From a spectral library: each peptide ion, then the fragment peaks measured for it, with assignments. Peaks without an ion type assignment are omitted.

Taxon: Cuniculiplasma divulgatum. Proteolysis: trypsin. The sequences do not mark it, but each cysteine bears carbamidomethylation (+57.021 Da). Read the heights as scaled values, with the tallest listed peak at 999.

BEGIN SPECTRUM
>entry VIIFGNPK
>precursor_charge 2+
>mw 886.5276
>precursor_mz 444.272
m/z                   relative abundance    label
-----------------------------------------------------------------
185.162               314                   a2
213.157               130                   b2
233.162               32                    internal-IF-CO
244.162               181                   y2
261.156               19                    internal-IF
318.179               13                    internal-IFG
319.139               17                    internal-FGN
326.241               14                    b3
338.193               22                    y6^2
341.179               13                    y3-NH3
358.205               20                    y3
398.200               24                    y4-NH3
415.228               93                    y4
432.223               19                    internal-IFGN
562.299               323                   y5
675.384               999                   y6
788.469               58                    y7
END SPECTRUM
ID confidence: secure, 99%